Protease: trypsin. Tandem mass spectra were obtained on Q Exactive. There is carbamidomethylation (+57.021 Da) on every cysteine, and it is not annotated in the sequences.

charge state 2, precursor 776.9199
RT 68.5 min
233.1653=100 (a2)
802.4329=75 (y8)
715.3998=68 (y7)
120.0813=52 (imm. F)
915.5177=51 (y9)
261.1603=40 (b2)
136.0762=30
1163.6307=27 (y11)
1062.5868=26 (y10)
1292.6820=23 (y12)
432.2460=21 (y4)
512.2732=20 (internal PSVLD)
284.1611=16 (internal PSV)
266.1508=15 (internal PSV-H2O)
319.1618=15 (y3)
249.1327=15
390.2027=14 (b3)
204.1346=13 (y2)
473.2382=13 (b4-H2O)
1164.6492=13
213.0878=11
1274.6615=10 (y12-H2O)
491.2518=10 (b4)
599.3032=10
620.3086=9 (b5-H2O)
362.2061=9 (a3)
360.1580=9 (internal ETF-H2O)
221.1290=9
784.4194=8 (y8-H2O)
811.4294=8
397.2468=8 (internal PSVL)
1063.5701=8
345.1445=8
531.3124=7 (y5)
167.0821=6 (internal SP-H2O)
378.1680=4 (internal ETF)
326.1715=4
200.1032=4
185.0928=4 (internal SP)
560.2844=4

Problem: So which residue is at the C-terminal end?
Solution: Lysine, K.

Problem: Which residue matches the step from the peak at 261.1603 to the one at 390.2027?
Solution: The gap is 129.0424, which matches glutamate (E), residue mass 129.0426.

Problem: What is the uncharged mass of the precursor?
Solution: 1551.825 Da, the result of (m/z minus 1.00728) times 2.

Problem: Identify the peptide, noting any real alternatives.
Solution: FIETFLSPSVLDGK
ID confidence: 99%

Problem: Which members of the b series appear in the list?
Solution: b2, b3 and b4.

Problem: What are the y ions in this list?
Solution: y2, y3, y4, y5, y7, y8, y9, y10, y11 and y12.

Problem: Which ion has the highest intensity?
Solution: The ion at m/z 233.1653 is a2, corresponding to the first 2 residues (FI), charge 1+, minus CO.